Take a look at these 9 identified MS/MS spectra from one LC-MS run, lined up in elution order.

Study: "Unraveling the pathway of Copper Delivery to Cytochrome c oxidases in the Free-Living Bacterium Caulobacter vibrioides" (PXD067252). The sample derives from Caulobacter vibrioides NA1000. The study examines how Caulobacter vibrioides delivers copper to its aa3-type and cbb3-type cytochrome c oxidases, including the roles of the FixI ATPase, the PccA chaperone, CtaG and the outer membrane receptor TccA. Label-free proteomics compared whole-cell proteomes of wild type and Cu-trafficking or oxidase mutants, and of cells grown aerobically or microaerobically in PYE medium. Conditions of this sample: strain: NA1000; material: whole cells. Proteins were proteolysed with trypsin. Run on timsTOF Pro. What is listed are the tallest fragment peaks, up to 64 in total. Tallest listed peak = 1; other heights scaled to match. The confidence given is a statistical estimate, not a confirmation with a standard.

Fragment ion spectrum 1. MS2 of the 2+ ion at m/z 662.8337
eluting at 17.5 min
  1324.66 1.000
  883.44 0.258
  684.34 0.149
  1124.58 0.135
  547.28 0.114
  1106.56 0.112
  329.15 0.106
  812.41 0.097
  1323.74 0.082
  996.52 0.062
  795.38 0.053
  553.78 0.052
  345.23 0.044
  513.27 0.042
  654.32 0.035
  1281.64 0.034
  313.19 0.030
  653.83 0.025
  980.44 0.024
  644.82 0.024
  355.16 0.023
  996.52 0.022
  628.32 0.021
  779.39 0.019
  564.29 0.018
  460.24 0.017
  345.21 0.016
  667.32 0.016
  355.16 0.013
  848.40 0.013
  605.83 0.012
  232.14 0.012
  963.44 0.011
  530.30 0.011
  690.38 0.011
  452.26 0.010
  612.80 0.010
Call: AEQLAQHSDLGR
Probability correct: 99%
Modified residues: none; Error: -0.2 ppm; Cleavages seen: 9 of 11
Assignments:
- y2, 232.14
- int. QLA, 313.19
- b3, 329.15
- y3, 345.23
- y4, 460.24
- b5, 513.27
- y5, 547.28
- y10-H2O^2+, 553.78
- precursor-H2O^2+, 653.83
- precursor-NH3^2+, 654.32
- y6-NH3, 667.32
- y6, 684.34
- y7-NH3, 795.38
- y7, 812.41
- b8-NH3, 848.40
- y8, 883.44
- b9, 980.44
- y9, 996.52
- y10-H2O, 1106.56
- y10, 1124.58
- precursor, 1324.66

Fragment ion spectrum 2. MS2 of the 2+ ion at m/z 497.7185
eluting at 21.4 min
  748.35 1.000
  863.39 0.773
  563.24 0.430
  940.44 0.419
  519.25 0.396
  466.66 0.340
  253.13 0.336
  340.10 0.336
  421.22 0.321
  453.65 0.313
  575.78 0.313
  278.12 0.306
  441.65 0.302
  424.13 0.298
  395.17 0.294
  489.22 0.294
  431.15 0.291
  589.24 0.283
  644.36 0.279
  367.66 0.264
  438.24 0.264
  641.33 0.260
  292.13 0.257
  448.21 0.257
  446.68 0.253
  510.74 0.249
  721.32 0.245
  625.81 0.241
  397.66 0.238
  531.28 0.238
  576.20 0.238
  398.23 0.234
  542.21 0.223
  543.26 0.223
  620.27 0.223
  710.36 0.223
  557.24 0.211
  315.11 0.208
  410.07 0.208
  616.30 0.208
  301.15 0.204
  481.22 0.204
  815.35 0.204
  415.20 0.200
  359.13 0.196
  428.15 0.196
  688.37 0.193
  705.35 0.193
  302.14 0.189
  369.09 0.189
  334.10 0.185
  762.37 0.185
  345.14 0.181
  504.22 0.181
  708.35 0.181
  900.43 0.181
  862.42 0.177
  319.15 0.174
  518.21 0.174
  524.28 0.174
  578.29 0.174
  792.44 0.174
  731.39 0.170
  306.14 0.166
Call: MDSAAWGEK
Probability correct: 90%
Modified residues: none; Error: -0.1 ppm; Cleavages seen: 4 of 8
Assignments:
- b3, 334.10
- y4, 519.25
- y7, 748.35
- y8, 863.39

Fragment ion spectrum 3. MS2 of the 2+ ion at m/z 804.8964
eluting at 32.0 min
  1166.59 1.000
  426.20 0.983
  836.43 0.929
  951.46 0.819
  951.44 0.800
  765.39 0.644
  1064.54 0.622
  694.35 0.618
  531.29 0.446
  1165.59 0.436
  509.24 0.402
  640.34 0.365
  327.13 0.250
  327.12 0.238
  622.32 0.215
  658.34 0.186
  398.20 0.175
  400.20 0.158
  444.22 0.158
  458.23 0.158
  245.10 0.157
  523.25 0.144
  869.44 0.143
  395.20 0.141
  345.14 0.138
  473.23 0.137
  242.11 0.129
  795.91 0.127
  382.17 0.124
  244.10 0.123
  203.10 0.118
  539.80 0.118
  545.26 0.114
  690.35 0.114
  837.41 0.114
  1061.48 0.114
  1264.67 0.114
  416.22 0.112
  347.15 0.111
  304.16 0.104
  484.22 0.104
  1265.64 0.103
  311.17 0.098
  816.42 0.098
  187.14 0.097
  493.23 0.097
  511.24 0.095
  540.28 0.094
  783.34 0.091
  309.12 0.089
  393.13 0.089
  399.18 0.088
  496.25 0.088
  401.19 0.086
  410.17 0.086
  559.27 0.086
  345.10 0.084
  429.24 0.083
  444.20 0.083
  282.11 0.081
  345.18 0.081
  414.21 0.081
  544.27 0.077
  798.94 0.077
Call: GGETVTIDAAYVQER
Probability correct: 99%
Modified residues: none; Error: -0.5 ppm; Cleavages seen: 10 of 14
Assignments:
- b3, 244.10
- y2, 304.16
- b4-H2O, 327.13
- b4, 345.14
- y3-H2O, 414.21
- a5, 416.22
- b5-H2O, 426.20
- int. VTID, 429.24
- b5, 444.20
- y4, 531.29
- b6, 545.26
- b7-H2O, 640.34
- b7, 658.34
- y5, 694.35
- y6, 765.39
- precursor-H2O^2+, 795.91
- y7, 836.43
- y8, 951.46
- y9, 1064.54
- y10, 1165.59
- y11, 1264.67

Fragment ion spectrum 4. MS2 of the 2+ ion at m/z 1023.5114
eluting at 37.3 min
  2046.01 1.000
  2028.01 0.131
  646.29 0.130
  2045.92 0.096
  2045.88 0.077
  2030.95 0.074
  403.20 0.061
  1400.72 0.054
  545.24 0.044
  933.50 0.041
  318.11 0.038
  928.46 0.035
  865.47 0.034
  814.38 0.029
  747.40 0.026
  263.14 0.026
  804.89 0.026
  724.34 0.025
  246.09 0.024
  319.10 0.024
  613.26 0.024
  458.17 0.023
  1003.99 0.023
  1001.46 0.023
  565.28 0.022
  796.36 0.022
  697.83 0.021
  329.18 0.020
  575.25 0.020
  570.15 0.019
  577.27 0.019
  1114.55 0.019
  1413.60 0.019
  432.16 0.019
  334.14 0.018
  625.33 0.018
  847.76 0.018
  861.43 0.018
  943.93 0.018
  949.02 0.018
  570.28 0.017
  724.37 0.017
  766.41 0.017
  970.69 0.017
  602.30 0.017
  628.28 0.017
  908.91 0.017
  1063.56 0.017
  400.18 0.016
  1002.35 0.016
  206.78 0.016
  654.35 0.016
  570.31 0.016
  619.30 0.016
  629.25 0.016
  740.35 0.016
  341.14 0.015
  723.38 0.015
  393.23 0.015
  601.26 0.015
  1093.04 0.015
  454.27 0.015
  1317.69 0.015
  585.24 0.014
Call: MADINTPALGESVTEATVAR
Probability correct: 90%
Modified residues: none; Error: -0.8 ppm; Cleavages seen: 6 of 19
Assignments:
- b3, 318.11
- b5, 545.24
- b6-H2O, 628.28
- b6-NH3, 629.25
- b6, 646.29
- y7, 747.40
- b8-H2O, 796.36
- b8, 814.38
- y9, 933.50
- y14, 1400.72
- precursor, 2046.01

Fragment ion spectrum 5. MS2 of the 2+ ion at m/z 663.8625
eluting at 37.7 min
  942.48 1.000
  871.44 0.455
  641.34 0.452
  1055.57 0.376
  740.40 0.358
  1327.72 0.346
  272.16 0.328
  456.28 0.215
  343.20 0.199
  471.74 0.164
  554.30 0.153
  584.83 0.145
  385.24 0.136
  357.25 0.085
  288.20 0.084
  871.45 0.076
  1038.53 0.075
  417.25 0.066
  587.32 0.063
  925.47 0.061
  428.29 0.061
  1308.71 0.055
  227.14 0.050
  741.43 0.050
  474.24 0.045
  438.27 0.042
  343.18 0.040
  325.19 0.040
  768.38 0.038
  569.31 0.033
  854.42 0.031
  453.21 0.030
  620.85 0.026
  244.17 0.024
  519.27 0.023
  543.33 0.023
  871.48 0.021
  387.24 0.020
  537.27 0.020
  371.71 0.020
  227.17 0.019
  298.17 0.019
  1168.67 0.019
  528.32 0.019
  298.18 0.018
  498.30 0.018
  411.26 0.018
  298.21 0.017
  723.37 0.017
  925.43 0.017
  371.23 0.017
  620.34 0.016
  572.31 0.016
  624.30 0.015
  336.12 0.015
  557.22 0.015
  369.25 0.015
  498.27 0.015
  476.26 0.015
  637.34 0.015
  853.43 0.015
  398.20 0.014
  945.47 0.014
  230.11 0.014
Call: SALIAMVSHELR
Probability correct: 99%
Modified residues: none; Error: -1.6 ppm; Cleavages seen: 10 of 11
Assignments:
- int. LI, 227.17
- a3, 244.17
- b3, 272.16
- y2, 288.20
- a4, 357.25
- int. ALIA, 369.25
- b4, 385.24
- y3, 417.25
- b5-H2O, 438.27
- int. VSHE, 453.21
- b5, 456.28
- y8^2+, 471.74
- y9-H2O^2+, 519.27
- y4-NH3, 537.27
- y4, 554.30
- b6-H2O, 569.31
- y10^2+, 584.83
- b6, 587.32
- y11^2+, 620.34
- y5-NH3, 624.30
- y5, 641.34
- y6-NH3, 723.37
- y6, 740.40
- y7-H2O, 853.43
- y7-NH3, 854.42
- y7, 871.45
- y8-NH3, 925.47
- y8, 942.48
- y9-NH3, 1038.53
- y9, 1055.57
- y10, 1168.67

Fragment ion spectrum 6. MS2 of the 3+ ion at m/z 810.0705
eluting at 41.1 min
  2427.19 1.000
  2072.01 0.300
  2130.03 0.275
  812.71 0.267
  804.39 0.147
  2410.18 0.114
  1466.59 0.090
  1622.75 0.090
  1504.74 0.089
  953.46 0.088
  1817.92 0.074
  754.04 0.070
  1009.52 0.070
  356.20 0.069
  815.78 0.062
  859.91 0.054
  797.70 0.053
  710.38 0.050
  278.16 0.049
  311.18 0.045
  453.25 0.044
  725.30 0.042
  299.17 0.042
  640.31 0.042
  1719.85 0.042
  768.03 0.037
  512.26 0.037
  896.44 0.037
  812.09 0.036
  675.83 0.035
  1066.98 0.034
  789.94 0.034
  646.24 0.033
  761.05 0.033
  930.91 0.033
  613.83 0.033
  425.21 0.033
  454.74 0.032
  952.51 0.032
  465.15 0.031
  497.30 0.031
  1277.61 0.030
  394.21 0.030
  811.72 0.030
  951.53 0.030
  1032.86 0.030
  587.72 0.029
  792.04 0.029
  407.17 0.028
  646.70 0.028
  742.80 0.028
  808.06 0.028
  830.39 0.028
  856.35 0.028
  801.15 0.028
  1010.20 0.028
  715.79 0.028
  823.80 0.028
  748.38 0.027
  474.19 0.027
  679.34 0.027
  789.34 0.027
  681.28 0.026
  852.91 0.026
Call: LGQGPASVGELAAPHDMALTSFMK
Probability correct: 90%
Modified residues: none; Error: -1.2 ppm; Cleavages seen: 10 of 23
Assignments:
- y2, 278.16
- b3, 299.17
- b4, 356.20
- b5, 453.25
- y4, 512.26
- b8, 710.38
- precursor-NH3^3+, 804.39
- y16^2+, 859.91
- b10, 896.44
- b11, 1009.52
- y11, 1277.61
- y17, 1817.92
- y21, 2130.03

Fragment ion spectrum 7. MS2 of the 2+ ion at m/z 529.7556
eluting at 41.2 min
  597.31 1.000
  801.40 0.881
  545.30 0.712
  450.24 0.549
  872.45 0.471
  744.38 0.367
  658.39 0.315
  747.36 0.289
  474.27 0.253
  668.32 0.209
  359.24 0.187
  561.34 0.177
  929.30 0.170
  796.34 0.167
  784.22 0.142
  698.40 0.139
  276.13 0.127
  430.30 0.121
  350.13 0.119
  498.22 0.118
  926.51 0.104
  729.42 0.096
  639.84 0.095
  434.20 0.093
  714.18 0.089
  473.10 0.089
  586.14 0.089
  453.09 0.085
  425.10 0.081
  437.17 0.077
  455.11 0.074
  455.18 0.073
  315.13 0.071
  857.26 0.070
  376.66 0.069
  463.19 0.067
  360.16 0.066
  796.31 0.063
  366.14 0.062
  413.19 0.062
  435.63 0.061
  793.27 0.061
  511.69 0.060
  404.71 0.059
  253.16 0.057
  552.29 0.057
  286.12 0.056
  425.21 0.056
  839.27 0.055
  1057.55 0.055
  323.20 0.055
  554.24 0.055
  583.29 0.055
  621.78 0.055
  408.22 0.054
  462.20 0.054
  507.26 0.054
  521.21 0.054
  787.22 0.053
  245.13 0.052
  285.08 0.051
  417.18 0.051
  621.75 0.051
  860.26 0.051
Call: DAAGFFGAFR
Probability correct: 99%
Modified residues: none; Error: -1.4 ppm; Cleavages seen: 5 of 9
Assignments:
- b4, 315.13
- a5, 434.20
- y4, 450.24
- b5, 462.20
- y5, 597.31
- y6, 744.38
- y7, 801.40
- y8, 872.45

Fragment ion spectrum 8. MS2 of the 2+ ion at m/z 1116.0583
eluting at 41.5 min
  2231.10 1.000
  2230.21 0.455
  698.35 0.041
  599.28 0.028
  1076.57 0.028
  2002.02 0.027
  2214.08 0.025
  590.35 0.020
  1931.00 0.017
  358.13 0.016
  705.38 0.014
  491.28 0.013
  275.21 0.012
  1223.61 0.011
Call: NDAGQLVYFFGSQVDVTDKK
Probability correct: 90%
Modified residues: none; Error: +5.1 ppm; Cleavages seen: 11 of 19
Assignments:
- y2, 275.21
- b4, 358.13
- y4, 491.28
- y5, 590.35
- b6, 599.28
- b7, 698.35
- y6, 705.38
- y10, 1076.57
- y11, 1223.61
- y17, 1931.00
- y18, 2002.02
- precursor, 2231.10

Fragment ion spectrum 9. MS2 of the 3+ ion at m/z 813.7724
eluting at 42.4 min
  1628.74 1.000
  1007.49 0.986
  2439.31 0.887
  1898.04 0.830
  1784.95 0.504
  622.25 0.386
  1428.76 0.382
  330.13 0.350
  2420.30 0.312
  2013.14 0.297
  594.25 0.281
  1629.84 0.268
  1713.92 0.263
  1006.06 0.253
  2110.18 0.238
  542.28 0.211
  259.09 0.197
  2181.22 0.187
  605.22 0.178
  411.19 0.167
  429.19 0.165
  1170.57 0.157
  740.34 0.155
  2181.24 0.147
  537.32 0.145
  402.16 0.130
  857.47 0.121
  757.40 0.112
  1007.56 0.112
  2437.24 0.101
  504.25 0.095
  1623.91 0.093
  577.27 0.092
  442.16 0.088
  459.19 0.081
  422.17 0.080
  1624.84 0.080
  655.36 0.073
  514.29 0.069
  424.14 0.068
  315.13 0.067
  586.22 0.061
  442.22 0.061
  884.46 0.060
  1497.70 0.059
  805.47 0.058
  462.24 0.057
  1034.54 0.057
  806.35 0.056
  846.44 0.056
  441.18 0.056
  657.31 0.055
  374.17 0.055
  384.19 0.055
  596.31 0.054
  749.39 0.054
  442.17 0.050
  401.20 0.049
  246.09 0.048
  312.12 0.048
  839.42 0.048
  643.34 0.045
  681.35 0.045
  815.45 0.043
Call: EEAVILASIVEKETGLAEERPR
Probability correct: 90%
Modified residues: none; Error: -2.6 ppm; Cleavages seen: 8 of 21
Assignments:
- b2, 259.09
- b3-H2O, 312.12
- b3, 330.13
- a4, 401.20
- b4-H2O, 411.19
- b4, 429.19
- a5, 514.29
- b5, 542.28
- y11^2+, 643.34
- b6, 655.36
- y6, 757.40
- y15^2+, 857.47
- y16-NH3^2+, 884.46
- y18^2+, 1006.06
- y15, 1713.92
- y16, 1784.95
- y17, 1898.04
- y19, 2110.18
- y20, 2181.22
- precursor, 2439.31